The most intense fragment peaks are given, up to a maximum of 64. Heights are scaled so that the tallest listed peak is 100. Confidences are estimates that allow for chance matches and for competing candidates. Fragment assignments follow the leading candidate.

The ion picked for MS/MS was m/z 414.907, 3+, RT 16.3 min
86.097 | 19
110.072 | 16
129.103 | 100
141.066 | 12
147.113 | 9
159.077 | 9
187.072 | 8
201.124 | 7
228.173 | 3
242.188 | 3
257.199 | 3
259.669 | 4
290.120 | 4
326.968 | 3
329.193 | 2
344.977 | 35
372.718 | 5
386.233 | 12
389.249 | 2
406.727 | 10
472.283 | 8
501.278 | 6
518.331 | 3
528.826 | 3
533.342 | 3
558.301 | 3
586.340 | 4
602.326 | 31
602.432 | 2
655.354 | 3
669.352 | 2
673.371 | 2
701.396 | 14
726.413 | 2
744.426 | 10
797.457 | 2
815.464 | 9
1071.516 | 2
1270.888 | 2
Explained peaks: immonium L/I = 86.097 | y1-H2O = 129.103 | y1 = 147.113 | a2 = 159.077 | b2 = 187.072 | y2-H2O = 257.199 | y4++ = 259.669 | y6++ = 372.718 | y8++ = 472.283 | y4 = 518.331 | y9++ = 528.826 | y10++ = 586.340 | y6-H2O = 726.413 | y6 = 744.426 | y7-H2O = 797.457 | y7 = 815.464
Suggested sequence: ADIKAPEDKKK
ID confidence: 99%
Mods: none | Elemental formula: C54H95N15O18 | Calculated mass: 1241.6980 Da | Intensity explained: 52% | Bonds covered: 7 of 10 | Source protein: ATP synthase F(1) complex subunit gamma, mitochondrial (Atp5f1c, Q91VR2) | Neutral mass: 1241.699 Da | Order taken from the database: P6-E7, D8-K10

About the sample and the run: The sample originates from Mus musculus. Conditions of this sample: material: nuclear extract; extract: GFP-trap immunoprecipitate. Digested with trypsin. Peptides were fragmented with HCD and the spectra were recorded on Q Exactive HF-X.